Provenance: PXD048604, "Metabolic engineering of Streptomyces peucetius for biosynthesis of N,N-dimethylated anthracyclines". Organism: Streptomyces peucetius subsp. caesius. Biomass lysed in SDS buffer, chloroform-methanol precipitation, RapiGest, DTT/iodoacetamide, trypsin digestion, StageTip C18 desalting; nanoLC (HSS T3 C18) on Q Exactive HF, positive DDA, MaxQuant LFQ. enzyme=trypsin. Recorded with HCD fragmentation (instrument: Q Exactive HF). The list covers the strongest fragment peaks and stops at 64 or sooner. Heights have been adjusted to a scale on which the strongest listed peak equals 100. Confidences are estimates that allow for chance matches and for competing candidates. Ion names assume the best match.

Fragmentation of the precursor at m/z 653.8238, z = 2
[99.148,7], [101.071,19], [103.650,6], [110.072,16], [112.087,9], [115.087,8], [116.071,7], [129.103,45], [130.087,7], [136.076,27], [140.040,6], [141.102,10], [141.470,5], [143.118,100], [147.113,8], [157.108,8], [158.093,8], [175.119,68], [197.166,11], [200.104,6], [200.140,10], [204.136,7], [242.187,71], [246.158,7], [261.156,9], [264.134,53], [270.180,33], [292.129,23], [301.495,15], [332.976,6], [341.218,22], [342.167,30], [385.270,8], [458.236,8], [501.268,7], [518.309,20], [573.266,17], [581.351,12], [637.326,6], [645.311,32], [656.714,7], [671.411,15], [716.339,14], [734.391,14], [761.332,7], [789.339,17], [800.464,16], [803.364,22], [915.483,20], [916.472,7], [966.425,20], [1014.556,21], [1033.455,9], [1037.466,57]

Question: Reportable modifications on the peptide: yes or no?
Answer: No modification to report.

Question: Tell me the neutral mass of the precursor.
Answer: 1305.633 Da, i.e. (m/z − 1.00728) × 2.

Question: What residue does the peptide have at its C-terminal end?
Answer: Arginine, i.e. R.

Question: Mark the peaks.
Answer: 175.12 = y1 +R, 518.31 = y4 +PFV, 734.39 = y6 +SE, 458.24 = b4, 573.27 = b5 +D, 789.34 = b7 +SE, 1033.46 = b9 +PF, 157.11 = y1-H2O, 158.09 = y1-NH3, 645.31 = precursor-NH3++, 112.09 = imm(R-NH3)

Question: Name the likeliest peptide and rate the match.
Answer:
  RTAEDSEPFVR (99%)

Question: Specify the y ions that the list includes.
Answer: y1, y4 and y6.

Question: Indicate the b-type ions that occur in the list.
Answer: b4, b5, b7 and b9.

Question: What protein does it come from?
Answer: PucR family transcriptional regulator ligand-binding domain-containing protein (OGH68_29870, A0ABY6II75), residues 56 to 66.

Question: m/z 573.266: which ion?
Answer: m/z 573.266 is due to b5, that is, the first 5 residues (RTAED), charge 1+.